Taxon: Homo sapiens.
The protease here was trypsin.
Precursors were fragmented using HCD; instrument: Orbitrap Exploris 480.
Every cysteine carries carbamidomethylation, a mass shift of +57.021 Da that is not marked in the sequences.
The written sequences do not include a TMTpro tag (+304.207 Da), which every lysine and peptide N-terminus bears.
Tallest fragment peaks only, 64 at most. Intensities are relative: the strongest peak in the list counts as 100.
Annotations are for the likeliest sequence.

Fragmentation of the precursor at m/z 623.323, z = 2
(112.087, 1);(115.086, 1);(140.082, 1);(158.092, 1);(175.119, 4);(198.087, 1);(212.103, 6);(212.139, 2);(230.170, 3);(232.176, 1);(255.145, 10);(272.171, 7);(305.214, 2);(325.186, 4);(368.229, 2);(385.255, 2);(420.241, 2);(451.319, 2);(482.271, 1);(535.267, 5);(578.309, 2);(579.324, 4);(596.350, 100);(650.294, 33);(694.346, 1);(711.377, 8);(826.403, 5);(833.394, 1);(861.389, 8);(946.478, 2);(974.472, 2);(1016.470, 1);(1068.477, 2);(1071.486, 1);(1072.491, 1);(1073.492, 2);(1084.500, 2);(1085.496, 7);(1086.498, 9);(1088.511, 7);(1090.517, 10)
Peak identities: imm(R-NH3) = 112.087, y1-NH3 = 158.092, y1 = 175.119, int PN = 212.103, y2-NH3 = 255.145, y2 = 272.171, tag ion = 305.214, int PNL = 325.186, y3-NH3 = 368.229, y3 = 385.255, b1 = 420.241, y4-NH3 = 482.271, b2 = 535.267, y5-NH3 = 579.324, y5 = 596.350, b3 = 650.294, y6-NH3 = 694.346, y6 = 711.377, y7 = 826.403, a5 = 833.394, b5 = 861.389, a6 = 946.478, b6 = 974.472
Candidate peptides: {"DDN[Deamidated]PNLPR": "confident, 99%"}
Modified residues: deamidation on N3
Molecular formula: C46[13C]7H85N13[15N]2O19
Matched intensity: 79%
Bond coverage: 6 of 7
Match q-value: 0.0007
Order taken from the database: P4-N5